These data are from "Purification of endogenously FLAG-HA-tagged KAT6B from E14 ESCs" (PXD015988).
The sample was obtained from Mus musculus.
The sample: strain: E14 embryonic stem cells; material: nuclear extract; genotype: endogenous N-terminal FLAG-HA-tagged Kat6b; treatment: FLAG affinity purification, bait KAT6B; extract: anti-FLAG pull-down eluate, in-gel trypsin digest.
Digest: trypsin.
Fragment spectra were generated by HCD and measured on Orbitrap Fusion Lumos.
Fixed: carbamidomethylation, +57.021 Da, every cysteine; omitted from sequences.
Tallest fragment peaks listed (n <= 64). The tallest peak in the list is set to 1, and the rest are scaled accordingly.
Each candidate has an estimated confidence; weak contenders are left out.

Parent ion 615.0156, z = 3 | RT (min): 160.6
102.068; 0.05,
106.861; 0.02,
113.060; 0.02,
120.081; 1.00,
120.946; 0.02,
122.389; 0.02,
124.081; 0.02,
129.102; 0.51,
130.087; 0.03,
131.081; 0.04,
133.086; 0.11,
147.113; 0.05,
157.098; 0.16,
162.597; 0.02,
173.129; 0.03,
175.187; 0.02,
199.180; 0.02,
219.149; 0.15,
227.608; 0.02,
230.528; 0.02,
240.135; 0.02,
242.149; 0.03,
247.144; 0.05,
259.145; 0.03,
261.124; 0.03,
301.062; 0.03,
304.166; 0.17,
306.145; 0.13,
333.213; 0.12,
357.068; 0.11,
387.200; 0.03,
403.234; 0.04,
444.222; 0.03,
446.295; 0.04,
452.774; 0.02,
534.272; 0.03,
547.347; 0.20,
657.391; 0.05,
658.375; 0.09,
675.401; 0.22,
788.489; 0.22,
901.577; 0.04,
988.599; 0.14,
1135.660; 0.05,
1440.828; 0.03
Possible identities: {"GVFVSAFFSLLQTLSVK": "confident"}
Modifications: none
Elemental formula: C89H139N19O23
Calculated mass: 1842.0291 Da
Precursor error: -2.2 ppm
Share of listed intensity explained: 82%
Cleavages seen: 12 of 16
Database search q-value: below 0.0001
Protein: Myb-binding protein 1A (Mybbp1a, Q7TPV4)
Species: Mus musculus
What each peak is:
120.08,imm(F)
129.10,a2
675.40,y6
788.49,y7
547.35,y5
304.17,b3
157.10,b2
219.15,int. VF-CO
988.60,y9
306.15,int. SAF
333.21,y3
658.38,y6-NH3
247.14,int. VF
1135.66,y10
147.11,y1
657.39,y6-H2O
446.30,y4
901.58,y8
403.23,b4
130.09,y1-NH3
1440.83,y13
242.15,int. LQ